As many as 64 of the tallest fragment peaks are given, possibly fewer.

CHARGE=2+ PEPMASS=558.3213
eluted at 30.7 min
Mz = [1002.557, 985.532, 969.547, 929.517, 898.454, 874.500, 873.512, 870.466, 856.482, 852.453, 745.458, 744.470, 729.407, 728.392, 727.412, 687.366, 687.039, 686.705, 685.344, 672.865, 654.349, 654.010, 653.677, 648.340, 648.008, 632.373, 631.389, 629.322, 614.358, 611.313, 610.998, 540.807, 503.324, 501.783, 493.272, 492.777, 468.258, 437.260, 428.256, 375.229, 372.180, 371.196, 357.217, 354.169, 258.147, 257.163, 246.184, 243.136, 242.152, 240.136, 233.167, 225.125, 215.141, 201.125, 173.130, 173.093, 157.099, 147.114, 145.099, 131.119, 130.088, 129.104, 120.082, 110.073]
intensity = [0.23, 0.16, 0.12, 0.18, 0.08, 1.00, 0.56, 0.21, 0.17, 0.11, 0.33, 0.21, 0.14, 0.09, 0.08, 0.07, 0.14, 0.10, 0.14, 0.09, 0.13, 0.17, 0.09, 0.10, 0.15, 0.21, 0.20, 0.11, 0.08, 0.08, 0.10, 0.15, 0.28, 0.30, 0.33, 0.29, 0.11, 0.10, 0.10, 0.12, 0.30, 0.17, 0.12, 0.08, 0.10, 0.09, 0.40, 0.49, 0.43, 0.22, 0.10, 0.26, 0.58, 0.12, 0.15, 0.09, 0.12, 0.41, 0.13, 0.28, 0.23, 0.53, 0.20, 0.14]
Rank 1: LQEIQ(+0.98)KEVK
Certainty: 95%
Other contenders: LQ(+0.98)EIQKEVK (confidence 5%)
Modifications: deamidation on Q5
Elemental formula: C49H86N12O17
Calculated mass: 1114.6234 Da
Mass error: +4.2 ppm
Intensity explained: 60%
Bonds covered: 8 of 8
Source protein: BAG family molecular chaperone regulator 5 (BAG5, Q9UL15)
Taxon: Homo sapiens
Order not fixed by the main ion series: none
Peak identities, taking the likeliest candidate:
- 147.114: y1
- 246.184: y2
- 375.229: y3
- 503.324: y4
- 632.373: y5
- 745.458: y6
- 874.500: y7
- 1002.557: y8
- 501.783: y8^2
- 242.152: b2
- 371.196: b3
- 870.466: b7
- 129.104: y1-18
- 130.088: y1-17
- 357.217: y3-18
- 614.358: y5-18
- 856.482: y7-18
- 985.532: y8-17
- 492.777: y8-18^2
- 493.272: y8-17^2
- 225.125: b2-17
- 354.169: b3-17
- 852.453: b7-18
- 215.141: internal-EI-28
- 243.136: internal-EI
- 258.147: internal-Q(+0.98)K
- 372.180: internal-EIQ(+0.98)

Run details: Taxonomy: Homo sapiens. enzyme=trypsin. Fragmented using HCD.